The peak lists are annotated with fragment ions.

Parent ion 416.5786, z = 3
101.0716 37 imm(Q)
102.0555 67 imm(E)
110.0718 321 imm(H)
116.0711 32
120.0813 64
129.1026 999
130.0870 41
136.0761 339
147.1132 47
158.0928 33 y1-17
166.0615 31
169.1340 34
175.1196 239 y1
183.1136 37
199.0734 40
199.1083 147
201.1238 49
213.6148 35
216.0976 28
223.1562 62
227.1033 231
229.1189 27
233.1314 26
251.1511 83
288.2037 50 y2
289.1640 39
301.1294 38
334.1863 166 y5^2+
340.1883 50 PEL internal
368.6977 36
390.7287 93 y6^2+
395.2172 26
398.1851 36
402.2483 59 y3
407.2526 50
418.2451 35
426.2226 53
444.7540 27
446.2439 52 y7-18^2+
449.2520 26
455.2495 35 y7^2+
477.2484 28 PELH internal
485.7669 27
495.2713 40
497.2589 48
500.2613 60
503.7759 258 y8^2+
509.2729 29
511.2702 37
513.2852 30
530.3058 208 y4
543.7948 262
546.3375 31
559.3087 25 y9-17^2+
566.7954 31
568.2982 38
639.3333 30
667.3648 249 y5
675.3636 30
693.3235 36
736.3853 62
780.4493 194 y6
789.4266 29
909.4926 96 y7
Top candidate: IKPELHQNLR (confidence 99%)
Calculated mass: 1246.7146 Da
Explained intensity: 39%
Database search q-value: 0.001
Measured neutral mass: 1246.714 Da
Specificity: one end was not made by the enzyme
Order taken from the database: I1-K2

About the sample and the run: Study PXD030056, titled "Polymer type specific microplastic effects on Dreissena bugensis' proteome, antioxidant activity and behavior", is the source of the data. The sample material stems from Dreissena rostriformis bugensis. Sample conditions: material: digestive gland. Proteins were digested with trypsin. Analysis was carried out on Q Exactive HF-X.